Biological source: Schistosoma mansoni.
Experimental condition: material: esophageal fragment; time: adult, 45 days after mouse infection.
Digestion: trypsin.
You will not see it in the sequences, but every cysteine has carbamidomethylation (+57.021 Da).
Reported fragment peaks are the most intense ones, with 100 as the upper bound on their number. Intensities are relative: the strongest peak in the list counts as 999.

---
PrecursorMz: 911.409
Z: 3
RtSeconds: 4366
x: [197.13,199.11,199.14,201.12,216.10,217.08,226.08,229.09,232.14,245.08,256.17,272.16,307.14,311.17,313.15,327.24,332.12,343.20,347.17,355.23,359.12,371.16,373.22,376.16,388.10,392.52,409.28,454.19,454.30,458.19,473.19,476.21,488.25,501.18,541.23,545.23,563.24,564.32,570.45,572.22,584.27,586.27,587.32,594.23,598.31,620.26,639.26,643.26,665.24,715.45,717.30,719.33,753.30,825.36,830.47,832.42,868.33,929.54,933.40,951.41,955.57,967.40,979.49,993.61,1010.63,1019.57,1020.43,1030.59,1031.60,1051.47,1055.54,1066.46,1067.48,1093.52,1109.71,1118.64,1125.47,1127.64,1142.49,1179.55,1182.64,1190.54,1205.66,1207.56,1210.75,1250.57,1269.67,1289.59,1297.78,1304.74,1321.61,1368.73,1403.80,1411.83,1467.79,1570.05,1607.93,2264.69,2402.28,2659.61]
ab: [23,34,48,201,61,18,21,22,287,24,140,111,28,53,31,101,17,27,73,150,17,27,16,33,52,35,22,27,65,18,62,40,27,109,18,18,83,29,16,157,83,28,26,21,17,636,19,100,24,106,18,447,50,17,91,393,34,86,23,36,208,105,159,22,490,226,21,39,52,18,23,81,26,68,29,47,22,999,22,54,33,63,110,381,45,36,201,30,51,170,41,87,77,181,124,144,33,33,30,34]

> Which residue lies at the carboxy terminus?
R = arginine.

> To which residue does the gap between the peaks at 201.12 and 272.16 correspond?
Observed 71.04, residue mass 71.04, matched to alanine (A).

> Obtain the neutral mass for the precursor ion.
The neutral mass is 2731.205 Da, from (m/z − 1.00728) × 3.

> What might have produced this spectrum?
* TVAATCMSFVDENVNNFLVGSEDGR	0.90

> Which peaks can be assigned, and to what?
b2 = 201.12 | y2 = 232.14 | b3 = 272.16 | b4 = 343.20 | y3 = 347.17 | int(DEN) = 359.12 | int(NNF) = 376.16 | int(VDEN) = 458.19 | y4 = 476.21 | y5-H2O = 545.23 | y5 = 563.24 | b6-H2O = 586.27 | y6 = 620.26 | b7-H2O = 717.30 | y7 = 719.33 | y8 = 832.42 | b9-H2O = 951.41 | y9 = 979.49 | y10 = 1093.52 | y11-NH3 = 1190.54 | y11 = 1207.56
Looks chimeric with: DSFPSGNLDSPTGDTIPTVDNISILR [z=3] - y6 = 715.45 | y7 = 830.47 | y8 = 929.54 | b9 = 933.40 | b10 = 1020.43 | y9 = 1030.59 | y10 = 1127.64